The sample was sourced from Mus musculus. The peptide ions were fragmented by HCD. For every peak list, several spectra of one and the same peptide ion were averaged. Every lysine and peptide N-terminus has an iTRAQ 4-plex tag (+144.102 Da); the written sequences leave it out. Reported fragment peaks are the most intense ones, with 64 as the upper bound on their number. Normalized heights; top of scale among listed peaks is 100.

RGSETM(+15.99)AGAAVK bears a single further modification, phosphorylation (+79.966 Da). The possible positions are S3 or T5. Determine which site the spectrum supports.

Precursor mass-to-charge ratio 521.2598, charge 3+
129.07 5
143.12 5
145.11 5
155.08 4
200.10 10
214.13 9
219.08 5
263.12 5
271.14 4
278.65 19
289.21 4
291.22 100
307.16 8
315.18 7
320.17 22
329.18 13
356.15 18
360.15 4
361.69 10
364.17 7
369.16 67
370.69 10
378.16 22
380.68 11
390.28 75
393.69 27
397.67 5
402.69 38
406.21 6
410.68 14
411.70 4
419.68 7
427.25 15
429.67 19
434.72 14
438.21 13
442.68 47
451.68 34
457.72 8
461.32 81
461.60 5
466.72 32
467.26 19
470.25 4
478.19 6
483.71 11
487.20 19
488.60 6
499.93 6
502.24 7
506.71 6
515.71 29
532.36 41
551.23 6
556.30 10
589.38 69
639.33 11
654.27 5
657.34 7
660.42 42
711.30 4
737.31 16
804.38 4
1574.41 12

With the modification on S3 there is a fit to b3++ at 263.12 and b4 at 654.27; with it on T5 there is not. The peptide is RGS(+79.97)ETM(+15.99)AGAAVK; the site is S3.

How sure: 0.99
What each peak is: 129.07 = AG internal; 145.11 = cleaved tag; 200.10 = AGA internal; 214.13 = b3-H3PO4++; 219.08 = M(+15.99)A internal; 263.12 = b3++; 271.14 = AGAA internal; 278.65 = b4-H3PO4++; 291.22 = y1; 329.18 = b5-H3PO4++; 369.16 = b5-H2O++; 378.16 = b5++; 390.28 = y2; 402.69 = b6-H3PO4++; 427.25 = b3-H3PO4; 438.21 = b7-H3PO4++; 442.68 = b6-H2O++; 451.68 = b6++; 461.32 = y3; 466.72 = b8-H3PO4++; 478.19 = b7-H2O++; 487.20 = b7++; 488.60 = precursor-H3PO4+++; 499.93 = precursor-CH4SO+++; 502.24 = b9-H3PO4++; 506.71 = b8-H2O++; 515.71 = b8++; 532.36 = y4; 551.23 = b9++; 556.30 = b4-H3PO4; 589.38 = y5; 654.27 = b4; 657.34 = b5-H3PO4; 660.42 = y6; 737.31 = b5-H2O; 804.38 = b6-H3PO4